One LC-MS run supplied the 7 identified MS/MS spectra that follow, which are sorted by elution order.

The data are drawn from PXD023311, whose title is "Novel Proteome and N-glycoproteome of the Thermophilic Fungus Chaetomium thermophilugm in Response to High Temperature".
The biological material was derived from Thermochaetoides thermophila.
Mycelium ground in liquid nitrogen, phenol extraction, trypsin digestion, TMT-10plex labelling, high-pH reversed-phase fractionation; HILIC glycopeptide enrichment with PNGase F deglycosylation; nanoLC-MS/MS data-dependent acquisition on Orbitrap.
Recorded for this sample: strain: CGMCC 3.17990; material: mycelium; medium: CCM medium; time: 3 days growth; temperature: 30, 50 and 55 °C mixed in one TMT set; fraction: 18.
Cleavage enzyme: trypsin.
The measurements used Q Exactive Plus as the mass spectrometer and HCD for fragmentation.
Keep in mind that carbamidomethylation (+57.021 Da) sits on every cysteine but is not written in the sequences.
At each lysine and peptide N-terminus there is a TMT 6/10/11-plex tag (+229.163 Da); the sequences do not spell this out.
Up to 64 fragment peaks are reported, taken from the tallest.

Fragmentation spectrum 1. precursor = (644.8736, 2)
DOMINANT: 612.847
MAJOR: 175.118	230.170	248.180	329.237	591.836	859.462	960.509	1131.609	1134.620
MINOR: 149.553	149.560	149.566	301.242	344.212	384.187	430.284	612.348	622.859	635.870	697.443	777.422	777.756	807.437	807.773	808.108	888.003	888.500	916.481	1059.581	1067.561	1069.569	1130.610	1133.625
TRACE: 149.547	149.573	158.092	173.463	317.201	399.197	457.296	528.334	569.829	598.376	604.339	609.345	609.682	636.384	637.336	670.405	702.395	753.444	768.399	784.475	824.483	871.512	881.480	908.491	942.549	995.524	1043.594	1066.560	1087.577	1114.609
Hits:
* VTPAVSSATAR (secure, 99%)
Modifications: only the fixed ones
Explained peaks: {"y1-NH3": 158.092, "y1": 175.118, "intact tag": 230.170, "a1": 301.242, "b1": 329.237, "b2": 430.284, "b4": 598.376, "precursor-H2O^2": 635.870, "b5": 697.443, "b6": 784.475, "y9": 859.462, "b7": 871.512, "b8": 942.549, "y10": 960.509, "b9": 1043.594}

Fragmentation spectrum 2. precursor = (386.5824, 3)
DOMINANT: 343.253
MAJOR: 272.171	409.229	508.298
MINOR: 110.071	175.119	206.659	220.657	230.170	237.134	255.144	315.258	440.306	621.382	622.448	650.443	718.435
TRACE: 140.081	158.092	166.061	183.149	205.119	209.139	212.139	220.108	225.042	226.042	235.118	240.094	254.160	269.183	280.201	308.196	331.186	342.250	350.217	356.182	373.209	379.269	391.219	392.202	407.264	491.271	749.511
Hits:
* LPPIVHPR (probable, 85%)
* LPPLVHPR (outside chance, 10%)
Leucine and isoleucine cannot be told apart here.
Modifications: only the fixed ones
Explained peaks for the leading candidate: {"imm H": 110.071, "y1-NH3": 158.092, "y1": 175.119, "y3^2": 205.119, "int VH-CO": 209.139, "intact tag": 230.170, "int HP": 235.118, "int VH": 237.134, "y2-H2O": 254.160, "y2-NH3": 255.144, "y2": 272.171, "int PPI": 308.196, "a1": 315.258, "b1": 343.253, "int IVH": 350.217, "y3-H2O": 391.219, "y3-NH3": 392.202, "int PPIV": 407.264, "y3": 409.229, "b2": 440.306, "y4-NH3": 491.271, "y4": 508.298, "y5": 621.382, "a4": 622.448, "b4": 650.443, "y6": 718.435, "b5": 749.511}

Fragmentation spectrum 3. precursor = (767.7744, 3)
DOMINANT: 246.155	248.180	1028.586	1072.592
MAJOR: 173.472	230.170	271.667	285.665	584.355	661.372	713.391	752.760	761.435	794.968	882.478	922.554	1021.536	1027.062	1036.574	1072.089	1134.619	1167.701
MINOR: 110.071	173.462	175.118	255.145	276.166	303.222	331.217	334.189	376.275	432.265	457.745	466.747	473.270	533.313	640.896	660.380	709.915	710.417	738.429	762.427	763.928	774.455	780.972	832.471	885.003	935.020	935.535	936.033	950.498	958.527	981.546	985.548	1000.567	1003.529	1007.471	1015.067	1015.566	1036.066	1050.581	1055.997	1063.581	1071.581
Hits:
* TTTQTTSALPKPALADAR (secure, 99%)
Modifications: only the fixed ones
Explained peaks: {"y1": 175.118, "intact tag": 230.170, "y2": 246.155, "a1": 303.222, "b1": 331.217, "b2": 432.265, "b3": 533.313, "y9^2": 584.355, "y10^2": 640.896, "b4": 661.372, "y7": 713.391, "b11^2": 794.968, "y15^2": 885.003, "y16^2": 935.535, "y16^2 13C": 936.033, "b7": 950.498, "b8-H2O": 1003.529, "b8": 1021.536, "b16^2": 1028.586, "b9": 1134.619, "y9": 1167.701}

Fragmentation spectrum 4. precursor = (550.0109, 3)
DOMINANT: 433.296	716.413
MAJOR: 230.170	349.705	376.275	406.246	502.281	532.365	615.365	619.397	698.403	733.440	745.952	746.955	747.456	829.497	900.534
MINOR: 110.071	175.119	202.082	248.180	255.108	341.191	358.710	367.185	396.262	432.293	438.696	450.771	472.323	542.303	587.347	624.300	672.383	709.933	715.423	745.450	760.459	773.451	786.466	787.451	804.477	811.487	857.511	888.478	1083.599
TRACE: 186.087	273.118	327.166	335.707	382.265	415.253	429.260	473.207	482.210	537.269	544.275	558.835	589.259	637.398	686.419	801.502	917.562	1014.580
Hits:
* GFKPPMGVK (probable, 90%)
Modifications: only the fixed ones
Explained peaks: {"intact tag": 230.170, "y1": 376.275, "b3^2": 396.262, "y6^2": 429.260, "y3": 532.365, "b6^2": 558.835, "b7^2": 587.347, "y5": 760.459, "y6": 857.511}

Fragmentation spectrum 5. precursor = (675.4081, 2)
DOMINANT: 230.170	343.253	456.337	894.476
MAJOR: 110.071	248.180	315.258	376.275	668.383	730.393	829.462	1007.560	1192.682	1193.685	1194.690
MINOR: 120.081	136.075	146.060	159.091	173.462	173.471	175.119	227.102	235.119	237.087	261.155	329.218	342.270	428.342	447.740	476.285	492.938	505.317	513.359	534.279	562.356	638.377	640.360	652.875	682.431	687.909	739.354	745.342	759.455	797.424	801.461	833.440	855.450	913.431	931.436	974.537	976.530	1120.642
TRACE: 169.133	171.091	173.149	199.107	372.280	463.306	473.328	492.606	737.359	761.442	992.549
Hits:
* ILPEYEK (secure, 99%)
Modifications: only the fixed ones
Explained peaks: {"imm Y": 136.075, "int PE-CO": 199.107, "int PE": 227.102, "intact tag": 230.170, "a1": 315.258, "b1": 343.253, "y1": 376.275, "a2": 428.342, "y5^2": 447.740, "b2": 456.337, "y2": 505.317, "y3": 668.383, "b4": 682.431, "y4": 797.424, "y5": 894.476, "b6": 974.537, "y6": 1007.560}

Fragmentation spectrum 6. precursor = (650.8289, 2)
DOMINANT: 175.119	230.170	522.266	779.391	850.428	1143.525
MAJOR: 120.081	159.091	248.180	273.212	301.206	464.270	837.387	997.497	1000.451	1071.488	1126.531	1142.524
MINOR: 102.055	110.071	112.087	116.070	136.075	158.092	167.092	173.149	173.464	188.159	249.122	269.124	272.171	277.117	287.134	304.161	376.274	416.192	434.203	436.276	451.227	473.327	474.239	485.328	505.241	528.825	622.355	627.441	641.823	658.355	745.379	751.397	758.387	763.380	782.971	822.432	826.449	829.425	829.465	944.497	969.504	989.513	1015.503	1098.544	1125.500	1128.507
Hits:
* AYWEAFER (secure, 99%)
Modifications: only the fixed ones
Explained peaks: {"imm E": 102.055, "imm R-NH3": 112.087, "imm F": 120.081, "imm Y": 136.075, "y1-NH3": 158.092, "imm W": 159.091, "y1": 175.119, "intact tag": 230.170, "int FE-CO": 249.122, "a1": 273.212, "int FE": 277.117, "y2-NH3": 287.134, "b1": 301.206, "y2": 304.161, "y3-NH3": 434.203, "a2": 436.276, "y3": 451.227, "b2": 464.270, "y4-NH3": 505.241, "y4": 522.266, "a3": 622.355, "precursor-H2O^2": 641.823, "a4": 751.397, "b4": 779.391, "a5": 822.432, "y6": 837.387, "b5": 850.428, "a6": 969.504, "b6": 997.497, "y7": 1000.451, "a7": 1098.544, "b7": 1126.531}

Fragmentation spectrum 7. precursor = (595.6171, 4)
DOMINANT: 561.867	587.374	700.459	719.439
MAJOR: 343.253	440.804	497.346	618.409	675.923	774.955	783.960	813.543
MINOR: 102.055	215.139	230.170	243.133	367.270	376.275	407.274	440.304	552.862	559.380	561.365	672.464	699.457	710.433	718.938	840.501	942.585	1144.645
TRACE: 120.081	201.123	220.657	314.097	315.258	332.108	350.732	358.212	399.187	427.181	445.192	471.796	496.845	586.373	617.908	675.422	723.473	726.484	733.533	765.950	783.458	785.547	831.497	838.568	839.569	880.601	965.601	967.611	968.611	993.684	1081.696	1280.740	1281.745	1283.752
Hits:
* LPFLLESDIELFKK (secure, 99%)
Modifications: only the fixed ones
Explained peaks: {"imm E": 102.055, "imm F": 120.081, "int LE-CO": 215.139, "intact tag": 230.170, "int LE": 243.133, "int ESD-H2O": 314.097, "a1": 315.258, "int ESD": 332.108, "b1": 343.253, "int PFL": 358.212, "y2^2": 367.270, "y1": 376.275, "b2": 440.304, "y3^2": 440.804, "int LESD": 445.192, "y4^2": 497.346, "y5-H2O^2": 552.862, "a3": 559.380, "y5^2": 561.867, "b3": 587.374, "y6^2": 618.409, "a4": 672.464, "y7^2": 675.923, "b4": 700.459, "y8-H2O^2": 710.433, "y8^2": 719.439, "y2": 733.533, "y9-H2O^2": 774.955, "y9^2": 783.960, "a5": 785.547, "b5": 813.543, "y10-H2O^2": 831.497, "y10^2": 840.501, "y3": 880.601, "b6": 942.585, "y4": 993.684, "b8": 1144.645}